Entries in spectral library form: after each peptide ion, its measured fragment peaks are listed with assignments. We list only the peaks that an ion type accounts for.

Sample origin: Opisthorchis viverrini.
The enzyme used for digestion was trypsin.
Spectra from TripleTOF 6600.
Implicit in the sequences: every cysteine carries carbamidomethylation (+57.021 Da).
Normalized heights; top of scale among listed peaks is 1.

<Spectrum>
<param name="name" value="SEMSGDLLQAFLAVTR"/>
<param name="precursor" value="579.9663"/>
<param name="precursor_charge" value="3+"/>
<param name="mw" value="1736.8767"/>
<mz>446.273 706.426 559.360 777.465 720.293 217.083 1179.544 833.355 120.079 1521.808 189.086 961.426 607.207 702.265 815.365 276.170 444.265 1032.471 1014.485 905.532 375.229 219.115 888.475 435.149 348.113 692.296 1018.637</mz>
<int>1.000 0.974 0.700 0.575 0.566 0.536 0.522 0.337 0.301 0.275 0.248 0.244 0.230 0.230 0.204 0.195 0.195 0.195 0.178 0.159 0.150 0.142 0.142 0.137 0.133 0.124 0.115</int>
<label>"y4" "y6" "y5" "y7" "b7" "b2" "b11" "b8" "immonium F" "y14" "a2" "b9" "b6" "b7-H2O" "b8-H2O" "y2" "y8-H2O++" "b10" "b10-H2O" "y8" "y3" "AF internal" "y8-NH3" "b4" "b3" "a7" "y9"</label>
</Spectrum>
Estimated confidence: 0.99

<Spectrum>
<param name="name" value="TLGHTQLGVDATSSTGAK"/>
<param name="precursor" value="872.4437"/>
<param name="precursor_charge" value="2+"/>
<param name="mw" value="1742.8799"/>
<mz>993.498 1335.677 1106.558 751.403 1529.760 638.318 863.432 510.260 550.286 936.448 620.304 129.101 1093.550 1281.622</mz>
<int>1.000 0.557 0.512 0.487 0.487 0.462 0.395 0.372 0.279 0.279 0.210 0.185 0.185 0.185</int>
<label>"y11" "y14" "y12" "b7" "y16" "b6" "p-H2O++" "b5" "y6" "y10" "b6-H2O" "y1-H2O" "b11" "b13"</label>
</Spectrum>
Estimated confidence: 0.99

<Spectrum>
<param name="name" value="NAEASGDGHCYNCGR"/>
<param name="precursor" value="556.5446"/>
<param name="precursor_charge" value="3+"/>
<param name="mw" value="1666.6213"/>
<mz>1353.512 1482.540 1282.463 186.088 158.090 829.310 1023.388 1195.440 669.274 733.274 1553.582 315.120 732.787 550.873 641.759 677.231 298.103 598.206 550.548 369.135 506.206 1264.451 102.057 386.163 110.069 297.115 966.391</mz>
<int>1.000 0.975 0.525 0.377 0.233 0.227 0.218 0.206 0.174 0.172 0.164 0.145 0.105 0.098 0.084 0.084 0.071 0.068 0.067 0.059 0.057 0.051 0.049 0.049 0.029 0.029 0.029</int>
<label>"y12" "y13" "y11" "b2" "a2" "y6" "y8" "y10" "y5" "y13-NH3++" "y14" "b3" "y13-H2O++" "p-NH3+++" "y11++" "y12++" "b3-NH3" "y10++" "p-H2O+++" "b4-NH3" "y4" "y11-H2O" "immonium E" "b4" "immonium H" "b3-H2O" "y7"</label>
</Spectrum>
Estimated confidence: 0.99